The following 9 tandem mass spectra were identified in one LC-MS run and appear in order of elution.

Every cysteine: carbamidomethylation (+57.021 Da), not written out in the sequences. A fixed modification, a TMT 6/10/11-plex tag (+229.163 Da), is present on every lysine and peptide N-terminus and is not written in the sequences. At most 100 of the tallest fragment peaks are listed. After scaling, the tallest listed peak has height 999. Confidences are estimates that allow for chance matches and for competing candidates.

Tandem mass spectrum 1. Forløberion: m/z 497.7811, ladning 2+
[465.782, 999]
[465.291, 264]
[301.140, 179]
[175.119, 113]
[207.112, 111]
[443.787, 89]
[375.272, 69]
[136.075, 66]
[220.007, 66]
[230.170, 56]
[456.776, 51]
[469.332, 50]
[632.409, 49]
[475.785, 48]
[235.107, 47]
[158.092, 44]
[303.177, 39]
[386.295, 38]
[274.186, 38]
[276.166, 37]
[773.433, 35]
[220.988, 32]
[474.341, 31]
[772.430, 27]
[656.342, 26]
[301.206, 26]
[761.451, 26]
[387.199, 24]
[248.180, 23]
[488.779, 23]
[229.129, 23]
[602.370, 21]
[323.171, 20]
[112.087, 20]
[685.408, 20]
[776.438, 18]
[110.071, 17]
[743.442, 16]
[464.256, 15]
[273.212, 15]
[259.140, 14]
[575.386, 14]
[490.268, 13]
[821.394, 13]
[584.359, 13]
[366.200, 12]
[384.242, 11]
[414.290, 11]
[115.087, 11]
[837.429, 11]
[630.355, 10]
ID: AISTM(+15.99)AR
P(correct): 90%
Labelled peaks: immonium R-NH3 (112.087), y1-NH3 (158.092), y1 (175.119), y2-NH3 (229.129), intact tag (230.170), a1 (273.212), b1 (301.206), a2 (386.295), b2 (414.290), parent-CH4SO++ (465.782), parent-H2O++ (488.779), b4-H2O (584.359), b4 (602.370), y6-CH4SO (630.355), b5-CH4SO (685.408)

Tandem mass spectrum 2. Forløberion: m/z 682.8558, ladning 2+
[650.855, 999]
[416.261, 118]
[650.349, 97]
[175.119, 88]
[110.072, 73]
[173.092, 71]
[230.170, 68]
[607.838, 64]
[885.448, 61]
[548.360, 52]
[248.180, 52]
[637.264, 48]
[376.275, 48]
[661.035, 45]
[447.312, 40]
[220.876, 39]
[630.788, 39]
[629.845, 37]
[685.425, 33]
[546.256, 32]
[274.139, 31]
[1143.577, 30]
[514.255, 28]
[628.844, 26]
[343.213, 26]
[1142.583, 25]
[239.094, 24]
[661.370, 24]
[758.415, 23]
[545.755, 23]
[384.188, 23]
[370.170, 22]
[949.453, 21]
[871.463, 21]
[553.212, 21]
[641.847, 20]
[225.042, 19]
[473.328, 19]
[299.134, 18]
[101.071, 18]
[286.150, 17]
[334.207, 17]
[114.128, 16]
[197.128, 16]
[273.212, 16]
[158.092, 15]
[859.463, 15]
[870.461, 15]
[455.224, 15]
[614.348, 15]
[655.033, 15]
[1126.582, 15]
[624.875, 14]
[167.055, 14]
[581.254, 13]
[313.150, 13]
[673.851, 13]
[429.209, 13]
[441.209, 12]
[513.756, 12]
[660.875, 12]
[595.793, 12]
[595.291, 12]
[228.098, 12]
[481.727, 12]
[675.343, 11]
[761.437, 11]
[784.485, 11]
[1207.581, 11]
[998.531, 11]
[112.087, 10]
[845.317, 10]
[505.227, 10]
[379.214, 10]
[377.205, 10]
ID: M(+15.99)ETVQDLQR
P(correct): 90%
Labelled peaks: immonium Q (101.071), immonium R-NH3 (112.087), y1-NH3 (158.092), y1 (175.119), intact tag (230.170), y2-NH3 (286.150), b1 (377.205), y3 (416.261), parent-CH4SO++ (650.855), parent-H2O++ (673.851), y6 (758.415), y7 (859.463), b6-CH4SO (885.448), b6 (949.453), b7-CH4SO (998.531)

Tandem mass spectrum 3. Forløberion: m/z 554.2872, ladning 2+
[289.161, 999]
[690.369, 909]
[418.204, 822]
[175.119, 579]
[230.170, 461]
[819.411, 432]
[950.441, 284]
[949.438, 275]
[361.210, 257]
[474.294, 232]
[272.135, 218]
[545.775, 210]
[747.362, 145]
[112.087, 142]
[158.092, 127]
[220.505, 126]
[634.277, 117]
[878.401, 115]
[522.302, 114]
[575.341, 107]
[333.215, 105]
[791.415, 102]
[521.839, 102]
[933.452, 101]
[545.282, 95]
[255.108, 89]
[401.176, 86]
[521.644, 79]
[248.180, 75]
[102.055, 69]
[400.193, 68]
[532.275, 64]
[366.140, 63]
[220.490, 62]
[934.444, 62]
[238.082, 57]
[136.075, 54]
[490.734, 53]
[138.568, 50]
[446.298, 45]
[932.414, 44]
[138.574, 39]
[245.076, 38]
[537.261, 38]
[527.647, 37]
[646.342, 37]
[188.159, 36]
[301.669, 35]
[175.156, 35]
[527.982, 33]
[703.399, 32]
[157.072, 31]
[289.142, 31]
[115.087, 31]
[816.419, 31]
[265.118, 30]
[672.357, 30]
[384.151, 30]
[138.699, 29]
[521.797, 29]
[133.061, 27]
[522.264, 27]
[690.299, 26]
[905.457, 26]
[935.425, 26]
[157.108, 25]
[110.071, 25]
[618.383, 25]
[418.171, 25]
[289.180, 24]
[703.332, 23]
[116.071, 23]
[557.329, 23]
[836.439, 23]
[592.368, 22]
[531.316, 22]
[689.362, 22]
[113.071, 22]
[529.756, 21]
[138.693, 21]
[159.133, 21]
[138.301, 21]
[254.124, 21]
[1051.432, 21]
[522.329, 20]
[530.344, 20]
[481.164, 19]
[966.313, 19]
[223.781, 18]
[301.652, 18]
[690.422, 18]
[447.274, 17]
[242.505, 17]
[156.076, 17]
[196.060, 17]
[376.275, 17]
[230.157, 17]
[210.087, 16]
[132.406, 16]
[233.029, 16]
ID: MLTDENR
P(correct): 99%
Labelled peaks: immonium E (102.055), immonium R-NH3 (112.087), y1-H2O (157.108), y1-NH3 (158.092), y1 (175.119), intact tag (230.170), internal-DE (245.076), y2-NH3 (272.135), y2 (289.161), a1 (333.215), b1 (361.210), y3-H2O (400.193), y3-NH3 (401.176), y3 (418.204), a2 (446.298), b2 (474.294), parent-H2O++ (545.282), parent-NH3++ (545.775), b3-H2O (557.329), b3 (575.341), y5 (634.277), b4-H2O (672.357), b4 (690.369), y6 (747.362), a5 (791.415), b5 (819.411), a6 (905.457), b6 (933.452)

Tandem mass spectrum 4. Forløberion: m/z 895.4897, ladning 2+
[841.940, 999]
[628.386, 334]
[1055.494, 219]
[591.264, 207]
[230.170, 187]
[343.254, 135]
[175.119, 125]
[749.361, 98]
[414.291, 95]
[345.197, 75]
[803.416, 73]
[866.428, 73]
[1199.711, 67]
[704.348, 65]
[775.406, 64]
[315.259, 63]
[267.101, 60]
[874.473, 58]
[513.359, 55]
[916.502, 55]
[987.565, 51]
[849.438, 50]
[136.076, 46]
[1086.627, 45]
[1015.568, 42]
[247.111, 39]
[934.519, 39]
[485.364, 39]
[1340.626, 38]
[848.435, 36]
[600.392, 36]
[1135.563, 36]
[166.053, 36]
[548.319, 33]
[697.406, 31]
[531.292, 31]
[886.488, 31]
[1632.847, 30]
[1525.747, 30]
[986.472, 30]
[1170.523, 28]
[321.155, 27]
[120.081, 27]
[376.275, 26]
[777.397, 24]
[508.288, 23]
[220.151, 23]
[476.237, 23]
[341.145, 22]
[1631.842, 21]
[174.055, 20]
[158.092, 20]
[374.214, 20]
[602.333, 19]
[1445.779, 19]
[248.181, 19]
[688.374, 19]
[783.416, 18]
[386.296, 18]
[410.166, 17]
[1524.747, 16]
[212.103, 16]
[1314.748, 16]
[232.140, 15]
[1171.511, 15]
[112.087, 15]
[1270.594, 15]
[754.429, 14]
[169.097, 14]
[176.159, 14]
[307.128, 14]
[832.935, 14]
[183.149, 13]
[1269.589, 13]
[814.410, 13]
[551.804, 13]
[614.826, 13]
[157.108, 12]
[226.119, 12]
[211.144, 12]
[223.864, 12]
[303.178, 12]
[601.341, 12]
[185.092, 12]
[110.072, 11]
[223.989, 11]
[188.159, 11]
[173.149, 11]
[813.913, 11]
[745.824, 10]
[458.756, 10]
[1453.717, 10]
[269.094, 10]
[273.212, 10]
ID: DMDIVLVSSGAVAAGR
P(correct): 99%
Labelled peaks: immonium R-NH3 (112.087), y1-H2O (157.108), y1-NH3 (158.092), y1 (175.119), intact tag (230.170), y2 (232.140), y3 (303.178), b1 (345.197), y4 (374.214), b2 (476.237), b3 (591.264), y7 (601.341), y8 (688.374), b4 (704.348), y9 (775.406), b5 (803.416), y10 (874.473), parent-H2O++ (886.488), b6 (916.502), y11 (987.565), b7 (1015.568), y12 (1086.627), y13 (1199.711), y14 (1314.748), y15 (1445.779)

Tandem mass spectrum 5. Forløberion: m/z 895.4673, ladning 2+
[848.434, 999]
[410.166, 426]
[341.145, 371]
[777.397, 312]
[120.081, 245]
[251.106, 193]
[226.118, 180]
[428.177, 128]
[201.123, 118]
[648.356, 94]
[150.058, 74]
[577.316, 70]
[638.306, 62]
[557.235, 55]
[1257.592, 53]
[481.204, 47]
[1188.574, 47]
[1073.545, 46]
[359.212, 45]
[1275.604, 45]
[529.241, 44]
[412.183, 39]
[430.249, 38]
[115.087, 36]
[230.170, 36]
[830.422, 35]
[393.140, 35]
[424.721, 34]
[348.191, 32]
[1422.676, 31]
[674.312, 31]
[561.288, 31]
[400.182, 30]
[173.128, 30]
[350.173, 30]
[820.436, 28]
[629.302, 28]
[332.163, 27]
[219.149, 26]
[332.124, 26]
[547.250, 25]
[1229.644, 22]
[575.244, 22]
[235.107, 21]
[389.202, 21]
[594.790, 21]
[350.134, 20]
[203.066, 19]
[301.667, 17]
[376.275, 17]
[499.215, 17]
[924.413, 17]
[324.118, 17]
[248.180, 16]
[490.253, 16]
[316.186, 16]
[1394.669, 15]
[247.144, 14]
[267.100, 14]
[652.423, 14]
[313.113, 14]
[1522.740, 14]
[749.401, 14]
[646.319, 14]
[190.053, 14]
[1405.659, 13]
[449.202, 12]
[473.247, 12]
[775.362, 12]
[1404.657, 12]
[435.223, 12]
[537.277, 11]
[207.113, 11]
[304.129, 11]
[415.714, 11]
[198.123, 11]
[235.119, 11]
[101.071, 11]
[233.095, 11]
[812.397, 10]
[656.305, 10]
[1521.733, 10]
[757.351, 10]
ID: EMAPMFSDIYK
P(correct): 90%
Labelled peaks: immonium F (120.081), intact tag (230.170), b1 (359.212), y1 (376.275), b2 (490.253), b3 (561.288), y3 (652.423), y8 (1229.644)

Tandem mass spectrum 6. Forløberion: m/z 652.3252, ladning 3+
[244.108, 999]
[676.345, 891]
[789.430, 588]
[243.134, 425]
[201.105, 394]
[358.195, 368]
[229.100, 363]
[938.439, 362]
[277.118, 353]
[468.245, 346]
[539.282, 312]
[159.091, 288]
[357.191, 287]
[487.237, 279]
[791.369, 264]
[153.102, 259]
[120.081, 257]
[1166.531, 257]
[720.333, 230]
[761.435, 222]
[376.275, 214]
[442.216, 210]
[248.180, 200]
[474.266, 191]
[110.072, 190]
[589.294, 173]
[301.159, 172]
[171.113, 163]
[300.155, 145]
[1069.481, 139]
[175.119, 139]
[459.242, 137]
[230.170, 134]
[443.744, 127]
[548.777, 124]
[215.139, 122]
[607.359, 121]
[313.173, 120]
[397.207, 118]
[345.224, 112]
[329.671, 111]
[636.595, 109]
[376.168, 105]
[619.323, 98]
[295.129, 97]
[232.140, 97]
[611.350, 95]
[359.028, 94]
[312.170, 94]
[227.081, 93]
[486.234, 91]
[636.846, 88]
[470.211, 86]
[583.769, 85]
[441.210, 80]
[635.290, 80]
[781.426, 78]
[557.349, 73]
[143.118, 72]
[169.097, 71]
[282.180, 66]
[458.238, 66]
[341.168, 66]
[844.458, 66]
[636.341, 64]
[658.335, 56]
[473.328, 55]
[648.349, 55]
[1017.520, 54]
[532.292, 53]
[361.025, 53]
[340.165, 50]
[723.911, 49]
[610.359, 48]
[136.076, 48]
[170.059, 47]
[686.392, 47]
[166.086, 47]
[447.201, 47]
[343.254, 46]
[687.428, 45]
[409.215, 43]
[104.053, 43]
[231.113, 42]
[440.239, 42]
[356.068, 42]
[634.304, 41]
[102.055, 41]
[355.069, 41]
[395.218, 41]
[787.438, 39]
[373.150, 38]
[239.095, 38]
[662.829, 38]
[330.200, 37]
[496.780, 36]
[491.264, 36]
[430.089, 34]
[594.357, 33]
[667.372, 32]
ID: SSAGSGLPMFAMDEIGR
P(correct): 99%
Labelled peaks: immonium E (102.055), immonium M (104.053), immonium F (120.081), y1 (175.119), intact tag (230.170), y2 (232.140), internal-EIG (300.155), y3 (345.224), internal-PMF (376.168), y4 (474.266), b4 (532.292), y10++ (583.769), y5 (589.294), b5 (619.323), a6 (648.349), b6-H2O (658.335), b6 (676.345), y6 (720.333), a7 (761.435), b7 (789.430), y7 (791.369), y8 (938.439), b9 (1017.520), y9 (1069.481), y10 (1166.531)

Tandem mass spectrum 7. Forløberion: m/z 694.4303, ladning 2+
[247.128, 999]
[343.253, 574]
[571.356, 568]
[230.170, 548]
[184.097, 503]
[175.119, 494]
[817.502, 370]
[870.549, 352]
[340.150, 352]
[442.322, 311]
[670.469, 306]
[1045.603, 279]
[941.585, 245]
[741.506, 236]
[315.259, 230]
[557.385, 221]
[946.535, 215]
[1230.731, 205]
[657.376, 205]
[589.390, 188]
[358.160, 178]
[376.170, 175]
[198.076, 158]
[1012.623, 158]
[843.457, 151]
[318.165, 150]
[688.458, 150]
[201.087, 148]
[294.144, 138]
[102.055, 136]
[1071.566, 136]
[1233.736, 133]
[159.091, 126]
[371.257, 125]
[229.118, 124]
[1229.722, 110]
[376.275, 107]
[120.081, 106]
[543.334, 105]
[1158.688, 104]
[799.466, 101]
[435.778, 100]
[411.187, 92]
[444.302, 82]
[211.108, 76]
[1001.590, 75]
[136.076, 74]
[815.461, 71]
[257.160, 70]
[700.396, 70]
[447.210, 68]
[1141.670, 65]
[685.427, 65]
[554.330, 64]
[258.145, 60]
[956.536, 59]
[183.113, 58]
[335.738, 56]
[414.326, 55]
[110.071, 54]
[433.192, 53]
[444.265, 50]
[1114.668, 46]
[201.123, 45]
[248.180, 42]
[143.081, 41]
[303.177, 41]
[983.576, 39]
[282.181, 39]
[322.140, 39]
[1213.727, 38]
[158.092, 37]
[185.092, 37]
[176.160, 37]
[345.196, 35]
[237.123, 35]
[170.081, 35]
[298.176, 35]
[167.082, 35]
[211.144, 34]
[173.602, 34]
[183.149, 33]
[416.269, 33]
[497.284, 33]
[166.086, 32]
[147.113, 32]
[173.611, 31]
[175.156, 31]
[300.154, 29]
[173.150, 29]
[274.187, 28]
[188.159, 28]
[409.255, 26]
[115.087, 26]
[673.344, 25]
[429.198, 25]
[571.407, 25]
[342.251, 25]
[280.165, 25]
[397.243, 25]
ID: LVFVEPSLVR
P(correct): 99%
Labelled peaks: immonium E (102.055), immonium F (120.081), y1-NH3 (158.092), y1 (175.119), intact tag (230.170), y2-NH3 (257.160), y2 (274.187), internal-PSL-H2O (280.165), internal-PSL (298.176), a1 (315.259), b1 (343.253), internal-PSLV (397.243), a2 (414.326), b2 (442.322), y5-NH3 (554.330), y5 (571.356), b3 (589.390), parent-H2O++ (685.427), b4 (688.458), y6 (700.396), y7 (799.466), b5 (817.502), y8 (946.535), b7-H2O (983.576), b7 (1001.590), y9 (1045.603), b8 (1114.668), b9 (1213.727)

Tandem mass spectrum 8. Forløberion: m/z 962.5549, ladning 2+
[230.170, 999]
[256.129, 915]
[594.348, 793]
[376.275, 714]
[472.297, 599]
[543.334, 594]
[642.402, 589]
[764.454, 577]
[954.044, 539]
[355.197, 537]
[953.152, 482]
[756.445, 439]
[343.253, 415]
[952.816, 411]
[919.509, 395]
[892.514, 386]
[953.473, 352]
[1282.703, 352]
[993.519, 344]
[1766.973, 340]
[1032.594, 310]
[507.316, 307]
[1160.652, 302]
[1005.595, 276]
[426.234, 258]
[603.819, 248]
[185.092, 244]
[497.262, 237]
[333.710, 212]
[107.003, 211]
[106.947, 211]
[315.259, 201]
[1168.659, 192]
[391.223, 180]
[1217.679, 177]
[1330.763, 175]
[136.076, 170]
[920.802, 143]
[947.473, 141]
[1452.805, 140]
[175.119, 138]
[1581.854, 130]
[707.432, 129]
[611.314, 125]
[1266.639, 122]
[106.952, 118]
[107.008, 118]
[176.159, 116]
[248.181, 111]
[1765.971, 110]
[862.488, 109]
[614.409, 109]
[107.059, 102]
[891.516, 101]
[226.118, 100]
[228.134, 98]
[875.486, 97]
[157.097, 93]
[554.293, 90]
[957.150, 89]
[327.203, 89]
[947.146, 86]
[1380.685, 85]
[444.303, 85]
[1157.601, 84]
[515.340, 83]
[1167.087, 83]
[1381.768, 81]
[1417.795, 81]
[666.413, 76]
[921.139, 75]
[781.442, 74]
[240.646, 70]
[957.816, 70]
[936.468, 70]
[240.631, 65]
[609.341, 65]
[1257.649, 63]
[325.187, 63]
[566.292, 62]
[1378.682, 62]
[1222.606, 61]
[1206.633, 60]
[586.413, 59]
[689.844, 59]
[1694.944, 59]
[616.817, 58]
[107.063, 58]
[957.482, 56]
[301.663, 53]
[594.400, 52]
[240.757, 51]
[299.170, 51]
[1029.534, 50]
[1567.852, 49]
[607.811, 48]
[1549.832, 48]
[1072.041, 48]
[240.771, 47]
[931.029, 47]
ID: LEAVNYLQGISMK
P(correct): 99%
Labelled peaks: immonium Y (136.076), intact tag (230.170), internal-LQG (299.170), a1 (315.259), b1 (343.253), y1 (376.275), a2 (444.303), b2 (472.297), y2 (507.316), a3 (515.340), b3 (543.334), y3 (594.348), a4 (614.409), b4 (642.402), y4 (707.432), b5 (756.445), y5 (764.454), y6-NH3 (875.486), a6 (891.516), y6 (892.514), b6 (919.509), parent-NH3++ (954.044), y7 (1005.595), b7 (1032.594), b8 (1160.652), y8 (1168.659), b9 (1217.679), y9 (1282.703), b10 (1330.763), y10 (1381.768), b11 (1417.795), y11 (1452.805), y12 (1581.854)

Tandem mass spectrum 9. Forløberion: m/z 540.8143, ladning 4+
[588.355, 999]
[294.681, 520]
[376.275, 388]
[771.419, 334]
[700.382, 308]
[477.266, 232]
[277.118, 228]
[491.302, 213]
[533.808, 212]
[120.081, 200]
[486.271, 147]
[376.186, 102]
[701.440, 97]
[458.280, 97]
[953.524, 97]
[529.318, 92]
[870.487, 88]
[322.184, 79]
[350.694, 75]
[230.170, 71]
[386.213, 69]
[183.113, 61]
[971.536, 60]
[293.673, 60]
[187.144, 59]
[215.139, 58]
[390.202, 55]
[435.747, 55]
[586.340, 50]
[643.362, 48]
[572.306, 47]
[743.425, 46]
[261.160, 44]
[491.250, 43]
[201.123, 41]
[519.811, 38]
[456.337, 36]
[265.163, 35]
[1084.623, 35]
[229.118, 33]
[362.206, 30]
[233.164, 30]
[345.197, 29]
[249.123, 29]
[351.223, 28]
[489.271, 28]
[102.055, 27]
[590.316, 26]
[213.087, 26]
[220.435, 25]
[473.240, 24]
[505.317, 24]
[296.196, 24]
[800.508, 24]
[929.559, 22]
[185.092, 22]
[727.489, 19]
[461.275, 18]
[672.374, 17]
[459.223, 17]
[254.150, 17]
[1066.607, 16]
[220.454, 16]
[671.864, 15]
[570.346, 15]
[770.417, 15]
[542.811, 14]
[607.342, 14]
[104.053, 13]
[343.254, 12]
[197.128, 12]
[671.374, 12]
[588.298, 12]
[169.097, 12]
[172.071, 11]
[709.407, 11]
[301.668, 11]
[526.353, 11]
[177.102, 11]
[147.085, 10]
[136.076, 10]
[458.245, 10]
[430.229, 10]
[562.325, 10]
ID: DLAGGGAVTIFEVLPDK
P(correct): 99%
Labelled peaks: immonium E (102.055), immonium F (120.081), internal-GGG (172.071), internal-VT-H2O (183.113), internal-PD-CO (185.092), internal-TI-CO (187.144), internal-TI-H2O (197.128), internal-VT (201.123), internal-PD (213.087), internal-TI (215.139), internal-EV (229.118), intact tag (230.170), internal-IF-CO (233.164), internal-FE-CO (249.123), internal-IF (261.160), internal-FE (277.118), y3++ (294.681), b1 (345.197), y4++ (351.223), internal-TIF (362.206), internal-FEV (376.186), y1 (376.275), internal-IFE (390.202), b2 (458.280), internal-VTIF (461.275), internal-IFEV (489.271), internal-TIFE (491.250), y2 (491.302), b3 (529.318), y3-H2O (570.346), b4 (586.340), y3 (588.355), b5 (643.362), b6 (700.382), y4 (701.440), a7 (743.425), b7 (771.419), y5 (800.508), b8 (870.487), b9-H2O (953.524), b9 (971.536), b10-H2O (1066.607), b10 (1084.623)

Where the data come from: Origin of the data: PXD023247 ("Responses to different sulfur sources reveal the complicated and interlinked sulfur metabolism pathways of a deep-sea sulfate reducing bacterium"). In terms of species, the sample is from Oceanidesulfovibrio marinus. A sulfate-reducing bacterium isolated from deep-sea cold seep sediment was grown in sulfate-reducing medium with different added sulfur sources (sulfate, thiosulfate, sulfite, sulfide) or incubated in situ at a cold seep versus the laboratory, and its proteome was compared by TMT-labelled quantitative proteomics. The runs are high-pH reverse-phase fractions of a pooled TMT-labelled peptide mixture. Sample details: run type: fraction series; strain: CS1; material: cells. The proteins underwent trypsin digestion. Setup: Q Exactive Plus, HCD.